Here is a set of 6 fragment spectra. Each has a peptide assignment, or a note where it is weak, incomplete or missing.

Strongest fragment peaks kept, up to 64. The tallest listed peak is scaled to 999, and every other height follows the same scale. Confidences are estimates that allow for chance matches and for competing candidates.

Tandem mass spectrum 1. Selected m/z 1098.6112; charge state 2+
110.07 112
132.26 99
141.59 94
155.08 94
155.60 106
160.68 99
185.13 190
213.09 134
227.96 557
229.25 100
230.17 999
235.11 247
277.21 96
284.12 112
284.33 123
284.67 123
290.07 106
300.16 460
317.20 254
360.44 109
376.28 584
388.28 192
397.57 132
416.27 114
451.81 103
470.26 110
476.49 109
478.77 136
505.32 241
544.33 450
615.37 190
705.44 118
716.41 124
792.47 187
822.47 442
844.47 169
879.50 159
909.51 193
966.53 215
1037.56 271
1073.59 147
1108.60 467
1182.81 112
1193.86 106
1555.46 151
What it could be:
1. (+229.16)-SVQATQLDLTSPYWK(+229.16) as its M+1 isotope | 99%
Theoretical neutral mass: 2194.2040 Da
Matched intensity: 40%
Bonds covered: 9 of 14
Stretches of unproven order: L7-T10, P12-W14
Annotated peaks: cleaved tag (230.17) | b1 (317.20) | y1 (376.28) | a2 (388.28) | b2 (416.27) | internal QLDL (470.26) | b3 (544.33) | b4 (615.37) | b5 (716.41) | y4 (822.47) | b6 (844.47) | y5 (909.51)

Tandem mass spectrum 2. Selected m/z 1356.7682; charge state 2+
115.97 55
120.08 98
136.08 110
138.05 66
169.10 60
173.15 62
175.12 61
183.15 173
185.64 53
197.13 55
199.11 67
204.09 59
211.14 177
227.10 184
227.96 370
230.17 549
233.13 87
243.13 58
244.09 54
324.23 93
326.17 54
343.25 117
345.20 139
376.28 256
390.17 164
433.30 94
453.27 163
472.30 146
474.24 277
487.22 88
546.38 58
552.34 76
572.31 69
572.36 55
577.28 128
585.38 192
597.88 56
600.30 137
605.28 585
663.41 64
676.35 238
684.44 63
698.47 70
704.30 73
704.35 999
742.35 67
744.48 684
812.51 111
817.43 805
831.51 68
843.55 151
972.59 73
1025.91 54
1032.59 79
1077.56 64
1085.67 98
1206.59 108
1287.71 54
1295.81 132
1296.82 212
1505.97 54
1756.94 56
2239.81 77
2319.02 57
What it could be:
1. (+229.16)-DEMVLPYEPIPIIEVPTLGK(+229.16) as its M+1 isotope | 99%
Theoretical neutral mass: 2710.5273 Da
Matched intensity: 74%
Bonds covered: 15 of 19
Stretches of unproven order: P6-Y7, P9-I10, P11-I12, P16-T17
Annotated peaks: immonium Y (136.08) | internal LP-CO (183.15) | internal VP (197.13) | internal PT (199.11) | internal LP (211.14) | internal EP (227.10) | cleaved tag (230.17) | internal IE (243.13) | internal IPI (324.23) | internal EVP (326.17) | b1 (345.20) | y1 (376.28) | internal PYE (390.17) | y2 (433.30) | internal PIIE (453.27) | b2 (474.24) | internal PYEP (487.22) | y3 (546.38) | internal PIIEV (552.34) | a3 (577.28) | internal PYEPI (600.30) | b3 (605.28) | internal PIPIIE (663.41) | a4 (676.35) | b4 (704.35) | y5 (744.48) | b5 (817.43) | y6 (843.55) | y7 (972.59) | b7 (1077.56) | y8 (1085.67) | b8 (1206.59) | y10 (1295.81) | y10 iso1 (1296.82)

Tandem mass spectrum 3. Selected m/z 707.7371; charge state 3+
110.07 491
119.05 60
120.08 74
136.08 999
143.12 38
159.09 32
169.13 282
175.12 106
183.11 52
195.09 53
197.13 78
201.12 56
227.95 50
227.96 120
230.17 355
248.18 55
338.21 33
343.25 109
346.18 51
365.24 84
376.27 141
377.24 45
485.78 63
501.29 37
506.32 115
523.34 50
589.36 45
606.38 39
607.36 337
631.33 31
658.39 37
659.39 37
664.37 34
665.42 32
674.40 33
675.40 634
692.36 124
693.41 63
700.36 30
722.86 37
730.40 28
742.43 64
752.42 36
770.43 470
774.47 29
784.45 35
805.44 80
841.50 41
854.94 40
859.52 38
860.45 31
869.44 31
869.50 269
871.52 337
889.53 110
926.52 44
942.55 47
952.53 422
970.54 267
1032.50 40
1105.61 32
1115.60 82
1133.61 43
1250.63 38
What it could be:
1. (+229.16)-LYTYVTYVPVST(-18.01)FK(+229.16) | 75%
2. (+229.16)-LYTYVTYVPVS(-18.01)TFK(+229.16) | 15%
The doubt is over which residue is modified.
Annotated peaks, assuming the first: immonium F (120.08) | immonium Y (136.08) | internal VP-CO (169.13) | internal VT-H2O (183.11) | internal VP (197.13) | internal VT (201.12) | cleaved tag (230.17) | y4-H2O++ (338.21) | b1 (343.25) | y1 (376.27) | b2 (506.32) | y2 (523.34) | b3-H2O (589.36) | y3 (606.38) | b3 (607.36) | y4-H2O (675.40) | y4 (693.41) | a4 (742.43) | b4-H2O (752.42) | b4 (770.43) | y5-H2O (774.47) | a5 (841.50) | b5 (869.50) | y6-H2O (871.52) | y6 (889.53) | a6 (942.55) | b6-H2O (952.53) | b6 (970.54) | a7 (1105.61) | b7-H2O (1115.60) | b7 (1133.61)

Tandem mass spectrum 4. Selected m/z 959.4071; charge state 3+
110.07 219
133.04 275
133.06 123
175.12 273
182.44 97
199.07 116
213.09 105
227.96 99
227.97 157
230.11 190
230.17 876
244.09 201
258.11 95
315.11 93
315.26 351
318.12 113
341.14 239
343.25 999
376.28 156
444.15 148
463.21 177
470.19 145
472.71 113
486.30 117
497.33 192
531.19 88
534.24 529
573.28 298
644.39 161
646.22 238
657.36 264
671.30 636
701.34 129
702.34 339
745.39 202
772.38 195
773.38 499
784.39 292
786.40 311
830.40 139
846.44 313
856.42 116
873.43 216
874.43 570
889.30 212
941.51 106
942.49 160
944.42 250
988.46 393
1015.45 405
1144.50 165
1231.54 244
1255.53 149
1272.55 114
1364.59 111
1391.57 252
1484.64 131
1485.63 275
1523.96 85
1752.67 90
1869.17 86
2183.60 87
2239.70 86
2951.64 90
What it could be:
1. (+229.16)-LPGC(+57.02)ESDQDC(+57.02)PDQEAC(+57.02)IHAQC(+57.02)R as its M+1 isotope | 99%
Theoretical neutral mass: 2874.1992 Da
Matched intensity: 70%
Bonds covered: 17 of 21
Stretches of unproven order: P2-G3, Q8-D9, P11-D12, Q20-C21
Annotated peaks: immonium H (110.07) | immonium C(cam) (133.04) | y1 (175.12) | internal PD (213.09) | internal QE-CO (230.11) | cleaved tag (230.17) | internal DQ (244.09) | internal QE (258.11) | internal PGC(+57.02) (315.11) | a1 (315.26) | y2-NH3 (318.12) | internal PDQ (341.14) | b1 (343.25) | internal PGC(+57.02)E (444.15) | y3 (463.21) | internal PDQE (470.19) | y7++ (472.71) | b3 (497.33) | internal PGC(+57.02)ES (531.19) | y4 (534.24) | internal PGC(+57.02)ESD (646.22) | b4 (657.36) | y5 (671.30) | y6 (784.39) | b5 (786.40) | b6 (873.43) | b6 iso1 (874.43) | y7 (944.42) | b7 (988.46) | y8 (1015.45) | y9 (1144.50) | b9 (1231.54) | y10-NH3 (1255.53) | y10 (1272.55) | b10 (1391.57) | y12 (1484.64) | y12 iso1 (1485.63)

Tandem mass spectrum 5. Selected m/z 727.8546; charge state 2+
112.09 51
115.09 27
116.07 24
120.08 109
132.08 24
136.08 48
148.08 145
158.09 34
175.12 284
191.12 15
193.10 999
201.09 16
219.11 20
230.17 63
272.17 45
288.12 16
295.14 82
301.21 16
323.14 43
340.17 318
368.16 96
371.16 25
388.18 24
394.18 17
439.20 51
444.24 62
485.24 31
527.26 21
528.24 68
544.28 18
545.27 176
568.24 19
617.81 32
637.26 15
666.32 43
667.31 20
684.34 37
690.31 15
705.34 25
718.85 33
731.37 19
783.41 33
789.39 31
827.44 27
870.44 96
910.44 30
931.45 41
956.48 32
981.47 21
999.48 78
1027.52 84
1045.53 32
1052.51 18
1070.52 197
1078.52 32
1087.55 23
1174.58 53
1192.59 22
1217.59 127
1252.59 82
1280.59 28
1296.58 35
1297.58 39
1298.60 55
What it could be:
1. (+229.16)-AASSQDNFTER | 30%
Annotated peaks: immonium R-NH3 (112.09) | immonium F (120.08) | y1-NH3 (158.09) | y1 (175.12) | cleaved tag (230.17) | b1 (301.21) | y3-NH3 (388.18) | y5 (666.32) | precursor-H2O++ (718.85) | b6 (789.39) | a10 (1252.59) | b10 (1280.59)

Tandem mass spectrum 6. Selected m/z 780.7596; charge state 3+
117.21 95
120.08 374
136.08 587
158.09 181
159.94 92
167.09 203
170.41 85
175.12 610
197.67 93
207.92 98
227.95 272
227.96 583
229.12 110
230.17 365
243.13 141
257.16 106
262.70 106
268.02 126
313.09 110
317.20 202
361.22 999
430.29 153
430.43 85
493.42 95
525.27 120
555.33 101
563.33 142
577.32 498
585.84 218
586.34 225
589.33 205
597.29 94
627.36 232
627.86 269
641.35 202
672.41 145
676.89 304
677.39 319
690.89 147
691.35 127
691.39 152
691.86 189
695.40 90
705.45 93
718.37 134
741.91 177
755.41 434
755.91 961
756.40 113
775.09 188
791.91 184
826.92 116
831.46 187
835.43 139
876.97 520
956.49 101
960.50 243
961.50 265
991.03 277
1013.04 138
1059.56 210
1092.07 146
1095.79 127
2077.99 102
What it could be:
1. (+229.16)-SLLESSLH(+57.02)QVEIELDSVR | 75%
Annotated peaks: y1-NH3 (158.09) | y1 (175.12) | cleaved tag (230.17) | y2-NH3 (257.16) | b1 (317.20) | y3 (361.22) | b2 (430.29) | b8++ (577.32) | y5 (589.33) | b9++ (641.35) | b4 (672.41) | b10++ (690.89) | b10++ iso1 (691.39) | y6 (718.37) | b11++ (755.41) | precursor-NH3+++ (775.09) | y7 (831.46) | y8 (960.50) | y8 iso1 (961.50) | y9 (1059.56)

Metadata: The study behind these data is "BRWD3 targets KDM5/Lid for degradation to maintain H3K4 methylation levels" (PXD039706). Biological source: Drosophila melanogaster. 18-24 h embryos lysed in NP40 buffer; anti-HA magnetic bead IP; methanol/chloroform precipitation, trypsin digestion, TMT10plex labelling, pooled; MudPIT (C18/SCX) nanoLC-MS/MS with data-dependent HCD on Orbitrap. The sample: material: embryos; time: 18-24 h after egg laying; extract: anti-HA immunoprecipitation; mixed conditions: BRWD3-HA IP and Oregon-R control IP, 3 replicates each. enzyme=trypsin. Acquisition: HCD on Orbitrap Fusion.